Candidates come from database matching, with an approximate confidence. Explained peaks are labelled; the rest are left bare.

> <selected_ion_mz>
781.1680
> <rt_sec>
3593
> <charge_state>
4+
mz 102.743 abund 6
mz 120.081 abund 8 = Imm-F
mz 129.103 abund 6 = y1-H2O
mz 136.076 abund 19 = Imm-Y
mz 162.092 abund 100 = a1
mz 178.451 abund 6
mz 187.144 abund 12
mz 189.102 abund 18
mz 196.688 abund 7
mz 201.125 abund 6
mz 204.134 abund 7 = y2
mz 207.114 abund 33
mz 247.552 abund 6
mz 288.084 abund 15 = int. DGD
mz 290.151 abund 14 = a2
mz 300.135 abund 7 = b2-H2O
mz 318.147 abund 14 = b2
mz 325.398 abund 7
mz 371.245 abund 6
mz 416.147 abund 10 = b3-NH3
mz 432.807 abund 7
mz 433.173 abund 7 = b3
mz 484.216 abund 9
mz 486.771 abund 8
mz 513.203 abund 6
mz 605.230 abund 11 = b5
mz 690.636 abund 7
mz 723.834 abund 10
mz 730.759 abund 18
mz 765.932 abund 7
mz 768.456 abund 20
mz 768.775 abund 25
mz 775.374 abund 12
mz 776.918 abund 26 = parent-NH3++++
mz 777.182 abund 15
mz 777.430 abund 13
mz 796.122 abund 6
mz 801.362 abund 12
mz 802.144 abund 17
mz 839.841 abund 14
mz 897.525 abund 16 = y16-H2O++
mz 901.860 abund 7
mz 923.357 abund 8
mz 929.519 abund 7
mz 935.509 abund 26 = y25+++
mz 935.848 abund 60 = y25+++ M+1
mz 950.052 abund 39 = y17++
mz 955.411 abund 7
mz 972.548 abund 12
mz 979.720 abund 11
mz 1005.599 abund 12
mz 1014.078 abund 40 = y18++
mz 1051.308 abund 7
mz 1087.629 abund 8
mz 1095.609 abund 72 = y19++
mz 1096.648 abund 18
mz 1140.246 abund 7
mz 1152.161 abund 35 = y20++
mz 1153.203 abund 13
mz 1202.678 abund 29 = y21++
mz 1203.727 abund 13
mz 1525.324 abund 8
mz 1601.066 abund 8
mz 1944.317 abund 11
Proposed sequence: [Acetyl]-FQDGDLTLYQSNTILRHLGRTLGLYGK
P(correct): 90%
Alternatives: nothing close
Mods: acetylation on the N-terminus
Precursor error: +2.3 ppm
Protein match: Glutathione S-transferase P (GSTP1, P09211)
Residues: 56-82
Taxon: Homo sapiens
Order not shown by the fragments: F1-Q2, G4-D5, S11-Y25, G26-K27

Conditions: Sampled organism(s): Homo sapiens. enzyme=trypsin. These are HCD spectra.